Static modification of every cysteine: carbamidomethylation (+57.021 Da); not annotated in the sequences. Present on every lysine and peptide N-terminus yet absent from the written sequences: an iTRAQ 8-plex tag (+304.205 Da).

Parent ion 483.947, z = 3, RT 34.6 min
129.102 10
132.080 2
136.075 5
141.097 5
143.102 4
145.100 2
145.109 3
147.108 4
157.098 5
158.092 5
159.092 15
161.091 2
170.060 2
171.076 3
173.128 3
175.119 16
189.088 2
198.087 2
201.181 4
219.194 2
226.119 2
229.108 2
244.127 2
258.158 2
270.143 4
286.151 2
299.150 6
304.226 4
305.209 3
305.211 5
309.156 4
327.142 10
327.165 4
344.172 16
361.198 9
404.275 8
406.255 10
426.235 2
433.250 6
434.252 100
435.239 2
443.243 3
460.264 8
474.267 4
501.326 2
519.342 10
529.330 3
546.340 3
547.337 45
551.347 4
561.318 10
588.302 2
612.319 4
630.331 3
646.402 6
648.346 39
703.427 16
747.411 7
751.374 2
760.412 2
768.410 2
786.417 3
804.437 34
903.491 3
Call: EIVGVSTVWR
Probability correct: 0.99
Modifications: only the fixed ones
Calculated mass: 1448.8294 Da
Bond coverage: 9 of 9
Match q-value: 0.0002
Taxon: Mus musculus
Order not shown by the fragments: none
Assignments: 175.119 y1 | 361.198 y2 | 460.264 y3 | 561.318 y4 | 648.346 y5 | 747.411 y6 | 804.437 y7 | 903.491 y8 | 434.252 b1 | 547.337 b2 | 646.402 b3 | 703.427 b4 | 158.092 y1-NH3 | 344.172 y2-NH3 | 443.243 y3-NH3 | 630.331 y5-H2O | 786.417 y7-H2O | 529.330 b2-H2O | 406.255 a1 | 519.342 a2 | 129.102 int(VG-CO) | 157.098 int(VG) | 161.091 int(ST-CO) | 171.076 int(ST-H2O) | 189.088 int(ST) | 226.119 int(GVS-H2O) | 244.127 int(GVS) | 258.158 int(VW-CO) | 286.151 int(VW) | 159.092 imm W | 305.211 whole tag

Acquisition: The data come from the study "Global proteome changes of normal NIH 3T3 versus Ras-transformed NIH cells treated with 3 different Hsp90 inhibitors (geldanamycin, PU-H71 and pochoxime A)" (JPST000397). Taxonomy: Mus musculus. Sample details: material: cultured fibroblast cells; time: 24 h treatment; medium: DMEM with 10% fetal bovine serum; mixed in run: normal NIH-3T3 and Ras-transformed NIH-3T3 cells treated with vehicle (DMSO), geldanamycin, PU-H71 or pochoxime A. The protease here was trypsin. The instrument in this experiment was TripleTOF 5600.